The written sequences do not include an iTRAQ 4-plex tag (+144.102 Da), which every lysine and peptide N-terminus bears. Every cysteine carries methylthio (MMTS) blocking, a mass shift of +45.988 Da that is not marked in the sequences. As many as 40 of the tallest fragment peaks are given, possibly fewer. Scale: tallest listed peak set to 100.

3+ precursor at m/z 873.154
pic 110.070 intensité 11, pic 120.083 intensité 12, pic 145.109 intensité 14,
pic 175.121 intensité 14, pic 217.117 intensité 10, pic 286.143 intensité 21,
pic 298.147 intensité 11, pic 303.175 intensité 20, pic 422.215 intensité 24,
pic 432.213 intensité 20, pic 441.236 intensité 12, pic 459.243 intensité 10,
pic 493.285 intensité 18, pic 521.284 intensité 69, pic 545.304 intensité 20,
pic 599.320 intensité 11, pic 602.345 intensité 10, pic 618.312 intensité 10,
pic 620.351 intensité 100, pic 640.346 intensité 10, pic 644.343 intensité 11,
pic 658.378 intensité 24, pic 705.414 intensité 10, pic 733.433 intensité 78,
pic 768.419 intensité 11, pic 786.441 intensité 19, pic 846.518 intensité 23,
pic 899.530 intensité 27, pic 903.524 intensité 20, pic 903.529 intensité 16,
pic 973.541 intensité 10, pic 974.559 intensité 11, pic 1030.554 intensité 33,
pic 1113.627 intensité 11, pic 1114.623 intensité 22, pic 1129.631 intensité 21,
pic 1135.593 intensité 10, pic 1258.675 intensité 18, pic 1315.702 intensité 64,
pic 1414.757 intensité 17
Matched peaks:
- y1+, 175.121
- y2+, 303.175
- y3+, 432.213
- y4+, 545.304
- y5+, 658.378
- y6+, 786.441
- y7+, 899.530
- y8+, 1030.554
- y9+, 1129.631
- y10+, 1258.675
- y11+, 1315.702
- y12+, 1414.757
- b2+, 422.215
- b3+, 521.284
- b4+, 620.351
- b5+, 733.433
- b6+, 846.518
- b7+, 903.529
- b8+, 974.559
- y6-H2O+, 768.419
- b4-H2O+, 602.345
- b10-H2O+, 1114.623
- a3+, 493.285
- cleaved tag, 145.109
Suggested sequence: YNVVILGATGAVGEVMLQILEQR
ID confidence: firm
Next best: nothing close
Monoisotopic mass: 2616.4431 Da
Share of listed intensity explained: 78%
Backbone bonds with an ion: 19 of 22
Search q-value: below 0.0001
Protein: Aspartate-semialdehyde dehydrogenase (asd, A0A2W1K020)
Species: Acidithiobacillus ferrooxidans
Stretches of unproven order: Y1-N2, T9-A11

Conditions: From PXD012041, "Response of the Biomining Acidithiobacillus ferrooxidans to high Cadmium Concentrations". The sample material stems from Acidithiobacillus ferrooxidans ATCC 53993. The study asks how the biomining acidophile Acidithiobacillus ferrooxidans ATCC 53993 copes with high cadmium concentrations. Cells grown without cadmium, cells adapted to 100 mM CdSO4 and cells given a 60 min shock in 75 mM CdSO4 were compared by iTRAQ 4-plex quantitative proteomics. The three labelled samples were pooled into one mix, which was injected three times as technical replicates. Sample details: strain: ATCC 53993; material: cells; itraq mix: control (114), adapted to 100 mM CdSO4 (115), 60 min shock in 75 mM CdSO4 (116). Protease used: trypsin. What were the spectra measured on? TripleTOF 5600.